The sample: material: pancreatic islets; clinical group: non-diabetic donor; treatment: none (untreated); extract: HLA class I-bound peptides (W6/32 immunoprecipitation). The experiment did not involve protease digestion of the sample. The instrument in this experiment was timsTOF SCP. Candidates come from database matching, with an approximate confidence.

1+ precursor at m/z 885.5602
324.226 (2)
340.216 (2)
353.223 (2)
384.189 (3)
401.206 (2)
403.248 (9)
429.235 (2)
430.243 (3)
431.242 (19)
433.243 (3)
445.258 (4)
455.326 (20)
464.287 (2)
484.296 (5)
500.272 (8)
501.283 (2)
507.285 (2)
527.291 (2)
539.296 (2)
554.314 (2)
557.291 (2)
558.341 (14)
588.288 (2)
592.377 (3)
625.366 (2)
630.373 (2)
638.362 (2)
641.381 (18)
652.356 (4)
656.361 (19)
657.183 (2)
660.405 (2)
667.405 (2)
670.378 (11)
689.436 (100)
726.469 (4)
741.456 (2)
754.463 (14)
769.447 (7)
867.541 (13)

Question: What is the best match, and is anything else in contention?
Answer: PVPHPILI
Conf.: 0.99

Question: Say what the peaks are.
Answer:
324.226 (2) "internal PIL"
340.216 (2) "?"
353.223 (2) "?"
384.189 (3) "?"
401.206 (2) "?"
403.248 (9) "a4"
429.235 (2) "?"
430.243 (3) "?"
431.242 (19) "b4"
433.243 (3) "?"
445.258 (4) "internal PHPI"
455.326 (20) "y4"
464.287 (2) "?"
484.296 (5) "?"
500.272 (8) "?"
501.283 (2) "?"
507.285 (2) "?"
527.291 (2) "?"
539.296 (2) "?"
554.314 (2) "?"
557.291 (2) "?"
558.341 (14) "internal PHPIL"
588.288 (2) "?"
592.377 (3) "y5"
625.366 (2) "?"
630.373 (2) "?"
638.362 (2) "?"
641.381 (18) "b6"
652.356 (4) "?"
656.361 (19) "?"
657.183 (2) "?"
660.405 (2) "?"
667.405 (2) "?"
670.378 (11) "?"
689.436 (100) "y6"
726.469 (4) "a7"
741.456 (2) "?"
754.463 (14) "b7"
769.447 (7) "?"
867.541 (13) "precursor-H2O"

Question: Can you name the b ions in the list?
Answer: b4, b6 and b7.

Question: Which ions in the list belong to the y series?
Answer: y4, y5 and y6.

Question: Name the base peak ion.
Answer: m/z 689.436, ion y6, the last 6 residues (PHPILI), charge 1+.

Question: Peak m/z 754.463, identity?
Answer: For m/z 754.463, the assignment is b7: the first 7 residues (PVPHPIL), charge 1+.